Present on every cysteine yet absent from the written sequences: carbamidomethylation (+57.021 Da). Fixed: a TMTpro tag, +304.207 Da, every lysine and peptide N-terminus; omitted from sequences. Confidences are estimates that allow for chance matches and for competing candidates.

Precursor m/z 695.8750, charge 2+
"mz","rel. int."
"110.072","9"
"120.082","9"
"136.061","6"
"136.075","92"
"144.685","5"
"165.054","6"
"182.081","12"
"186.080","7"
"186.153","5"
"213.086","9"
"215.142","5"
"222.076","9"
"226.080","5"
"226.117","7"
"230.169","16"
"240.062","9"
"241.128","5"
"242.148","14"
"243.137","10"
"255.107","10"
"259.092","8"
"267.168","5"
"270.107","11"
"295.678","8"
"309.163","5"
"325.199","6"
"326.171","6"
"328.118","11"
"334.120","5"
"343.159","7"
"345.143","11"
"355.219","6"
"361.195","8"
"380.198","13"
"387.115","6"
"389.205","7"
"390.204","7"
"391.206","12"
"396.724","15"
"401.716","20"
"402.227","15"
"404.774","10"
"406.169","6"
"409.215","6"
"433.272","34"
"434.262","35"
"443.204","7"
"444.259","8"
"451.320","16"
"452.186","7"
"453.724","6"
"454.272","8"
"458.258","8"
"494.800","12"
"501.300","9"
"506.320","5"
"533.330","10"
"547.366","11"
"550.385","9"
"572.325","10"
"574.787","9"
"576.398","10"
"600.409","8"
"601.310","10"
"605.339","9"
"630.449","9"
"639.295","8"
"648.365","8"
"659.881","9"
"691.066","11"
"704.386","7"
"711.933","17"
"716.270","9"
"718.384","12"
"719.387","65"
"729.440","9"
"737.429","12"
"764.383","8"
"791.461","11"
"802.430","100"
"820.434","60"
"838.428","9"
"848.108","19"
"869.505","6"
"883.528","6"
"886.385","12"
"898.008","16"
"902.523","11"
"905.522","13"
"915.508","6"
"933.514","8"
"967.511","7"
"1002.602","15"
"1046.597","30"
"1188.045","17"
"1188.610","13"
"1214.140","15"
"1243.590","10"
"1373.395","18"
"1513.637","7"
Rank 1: EVGETLLYY
Reliability: 0.99
Alternatives: nothing close
Mods: only the fixed ones
Molecular formula: C59[13C]7H100N10[15N]2O20
Calculated mass: 1389.7352 Da
Backbone bonds with an ion: 7 of 8
Protein: NADPH--cytochrome P450 reductase (POR, P16435)
Protein's organism: Homo sapiens
Observed mass: 1389.735 Da
Specificity: one end was not made by the enzyme
Order taken from the database: G3-E4
Fragment ions:
y1 182.081
y2 345.143
b1 434.262
b2 533.330
b4 719.387
b5 820.434
b6 933.514
b7 1046.597
b3-H2O 572.325
b5-H2O 802.430
b6-H2O 915.508
a6 905.522
Imm-Y 136.075

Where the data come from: The sample analysed here came from Homo sapiens. Sample details: run type: fraction series; material: spinal cord tissue; extract: high-pH reversed-phase peptide fraction; fraction: 57. The digest was prepared with trypsin. Peptides were fragmented with HCD and the spectra were recorded on Orbitrap Astral.